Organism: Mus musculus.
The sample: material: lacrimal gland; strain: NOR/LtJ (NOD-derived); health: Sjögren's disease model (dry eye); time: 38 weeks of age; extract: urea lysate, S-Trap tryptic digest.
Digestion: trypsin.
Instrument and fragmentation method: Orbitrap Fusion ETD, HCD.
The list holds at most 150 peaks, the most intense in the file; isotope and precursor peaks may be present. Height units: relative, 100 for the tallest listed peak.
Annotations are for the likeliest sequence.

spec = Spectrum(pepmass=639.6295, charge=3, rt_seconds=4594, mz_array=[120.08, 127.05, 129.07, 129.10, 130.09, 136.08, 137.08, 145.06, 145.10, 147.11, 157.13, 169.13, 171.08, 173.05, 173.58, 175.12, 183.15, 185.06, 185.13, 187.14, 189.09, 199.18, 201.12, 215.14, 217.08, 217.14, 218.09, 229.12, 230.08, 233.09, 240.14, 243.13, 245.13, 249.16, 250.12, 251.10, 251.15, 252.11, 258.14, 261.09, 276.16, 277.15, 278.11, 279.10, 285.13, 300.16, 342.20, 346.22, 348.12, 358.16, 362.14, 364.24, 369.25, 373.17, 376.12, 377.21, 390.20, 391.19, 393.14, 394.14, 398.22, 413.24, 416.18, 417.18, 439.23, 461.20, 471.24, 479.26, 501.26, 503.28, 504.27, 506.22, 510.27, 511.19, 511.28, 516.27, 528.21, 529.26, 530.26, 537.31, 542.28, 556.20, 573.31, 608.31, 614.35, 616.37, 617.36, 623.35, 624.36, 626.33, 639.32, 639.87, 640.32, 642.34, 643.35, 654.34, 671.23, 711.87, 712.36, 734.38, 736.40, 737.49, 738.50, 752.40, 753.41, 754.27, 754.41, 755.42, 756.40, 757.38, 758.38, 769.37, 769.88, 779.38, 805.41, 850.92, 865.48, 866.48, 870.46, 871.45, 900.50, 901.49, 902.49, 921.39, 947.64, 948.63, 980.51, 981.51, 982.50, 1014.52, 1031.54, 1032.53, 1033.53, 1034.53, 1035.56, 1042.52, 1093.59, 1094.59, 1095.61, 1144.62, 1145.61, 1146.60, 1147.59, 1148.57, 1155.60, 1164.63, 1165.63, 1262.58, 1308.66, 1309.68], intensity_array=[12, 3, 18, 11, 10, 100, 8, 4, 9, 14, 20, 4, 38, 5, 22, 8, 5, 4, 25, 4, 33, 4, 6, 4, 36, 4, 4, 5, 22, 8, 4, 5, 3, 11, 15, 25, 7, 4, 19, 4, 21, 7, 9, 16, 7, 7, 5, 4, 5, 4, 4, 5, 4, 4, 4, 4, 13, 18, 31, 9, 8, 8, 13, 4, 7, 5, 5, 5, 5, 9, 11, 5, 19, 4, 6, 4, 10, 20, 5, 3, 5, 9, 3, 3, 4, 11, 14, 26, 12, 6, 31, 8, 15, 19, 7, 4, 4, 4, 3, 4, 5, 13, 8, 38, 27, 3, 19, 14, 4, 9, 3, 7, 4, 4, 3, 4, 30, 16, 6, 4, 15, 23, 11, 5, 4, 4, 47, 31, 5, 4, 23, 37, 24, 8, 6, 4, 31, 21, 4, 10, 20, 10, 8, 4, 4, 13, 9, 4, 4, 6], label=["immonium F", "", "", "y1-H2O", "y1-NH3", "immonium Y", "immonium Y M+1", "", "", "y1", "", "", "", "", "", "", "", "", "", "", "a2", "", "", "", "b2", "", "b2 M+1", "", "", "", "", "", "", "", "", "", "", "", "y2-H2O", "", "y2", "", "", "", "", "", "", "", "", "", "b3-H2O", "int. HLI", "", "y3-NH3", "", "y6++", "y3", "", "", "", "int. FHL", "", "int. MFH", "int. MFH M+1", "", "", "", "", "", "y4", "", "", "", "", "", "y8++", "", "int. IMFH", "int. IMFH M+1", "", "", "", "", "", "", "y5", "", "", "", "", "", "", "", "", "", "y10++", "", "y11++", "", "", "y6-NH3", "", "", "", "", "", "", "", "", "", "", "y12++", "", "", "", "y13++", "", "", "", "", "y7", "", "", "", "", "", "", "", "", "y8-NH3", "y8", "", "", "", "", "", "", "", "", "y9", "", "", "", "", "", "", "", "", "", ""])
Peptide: TDYDN[Deamidated]YIMFHLINEK, probability 95%
PTMs: deamidation on N5
Theoretical neutral mass: 1915.8662 Da
Precursor mass error: +0.2 ppm
Bond coverage: 13 of 14
Organism: Mus musculus
Precursor neutral mass: 1915.867 Da
Residues whose order the peaks leave open: T1-D2